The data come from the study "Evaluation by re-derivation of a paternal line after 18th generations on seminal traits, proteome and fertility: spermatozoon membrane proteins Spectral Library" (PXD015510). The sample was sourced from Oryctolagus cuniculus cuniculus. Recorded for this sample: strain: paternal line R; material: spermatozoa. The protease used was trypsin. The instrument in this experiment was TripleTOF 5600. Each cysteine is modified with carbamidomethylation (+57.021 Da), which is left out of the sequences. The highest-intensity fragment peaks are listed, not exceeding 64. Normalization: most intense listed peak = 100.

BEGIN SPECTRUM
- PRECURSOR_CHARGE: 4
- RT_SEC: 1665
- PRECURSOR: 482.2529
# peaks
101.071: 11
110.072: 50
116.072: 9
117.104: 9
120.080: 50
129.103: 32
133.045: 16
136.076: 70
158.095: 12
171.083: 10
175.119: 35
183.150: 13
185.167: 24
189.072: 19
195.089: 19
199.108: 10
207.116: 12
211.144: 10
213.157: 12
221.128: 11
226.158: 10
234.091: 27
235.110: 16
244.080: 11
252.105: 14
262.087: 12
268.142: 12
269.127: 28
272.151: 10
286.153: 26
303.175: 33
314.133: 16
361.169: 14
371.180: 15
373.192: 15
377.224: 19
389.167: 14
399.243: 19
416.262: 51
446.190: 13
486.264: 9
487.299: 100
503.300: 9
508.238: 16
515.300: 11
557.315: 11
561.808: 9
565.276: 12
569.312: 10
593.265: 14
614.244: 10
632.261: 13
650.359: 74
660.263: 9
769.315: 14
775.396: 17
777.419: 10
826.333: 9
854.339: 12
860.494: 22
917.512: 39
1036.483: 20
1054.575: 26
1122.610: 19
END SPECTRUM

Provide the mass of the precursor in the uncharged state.
In daltons, 1924.982, from (m/z − 1.00728) × 4.

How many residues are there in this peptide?
Number of residues: 17.

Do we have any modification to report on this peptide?
Nope.

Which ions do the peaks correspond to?
imm(Q) at 101.07, imm(H) at 110.07, imm(F) at 120.08, imm(Y) at 136.08, y1-NH3 at 158.10, y1 at 175.12, internal PI-CO at 183.15, a2 at 185.17, internal PI at 211.14, b2 at 213.16, internal CT-CO at 234.09, internal CT at 262.09, y2-NH3 at 286.15, y2 at 303.18, b3 at 373.19, internal GGHH at 389.17, y3 at 416.26, y4 at 487.30, y5 at 650.36, y7 at 860.49, y8 at 917.51, y9 at 1054.58

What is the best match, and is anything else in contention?
IVCTFGGHHGPIYALQR
Certainty: 99%
Competing matches: none close

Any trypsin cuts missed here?
No.

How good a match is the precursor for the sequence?
The calculated m/z comes out at 482.2505, for an error of +4.9 ppm.

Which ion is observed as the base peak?
At m/z 487.299 the ion is y4, which denotes the last 4 residues (ALQR), charge 1+.